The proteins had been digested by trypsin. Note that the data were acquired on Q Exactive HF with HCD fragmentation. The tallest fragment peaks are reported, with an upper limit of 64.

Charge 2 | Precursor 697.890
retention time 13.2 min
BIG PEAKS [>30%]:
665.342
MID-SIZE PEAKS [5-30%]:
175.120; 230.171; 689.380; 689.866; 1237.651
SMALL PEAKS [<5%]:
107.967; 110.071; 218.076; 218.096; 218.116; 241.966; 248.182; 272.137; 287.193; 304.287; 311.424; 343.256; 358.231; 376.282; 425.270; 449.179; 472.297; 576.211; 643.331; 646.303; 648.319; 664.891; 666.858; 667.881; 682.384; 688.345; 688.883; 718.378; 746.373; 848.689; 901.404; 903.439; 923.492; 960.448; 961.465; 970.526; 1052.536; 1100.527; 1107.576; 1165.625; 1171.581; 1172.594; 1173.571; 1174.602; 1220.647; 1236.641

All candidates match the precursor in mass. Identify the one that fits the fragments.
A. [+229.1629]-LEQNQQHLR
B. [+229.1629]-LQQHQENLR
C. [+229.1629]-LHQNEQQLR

A: [+229.1629]-LEQNQQHLR. Per candidate, the matched b and y ions number 9 for A, 5 for B and 5 for C.

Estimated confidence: 95%
Ions assigned: y1 at 175.12; y3 at 425.27; y7 at 923.49; y8 at 1052.54; b1 at 343.26; b2 at 472.30; b6 at 970.53; b7 at 1107.58; b8 at 1220.65; p-H2O²⁺ at 688.88; p-NH3²⁺ at 689.38; H immonium at 110.07; cleaved tag at 230.17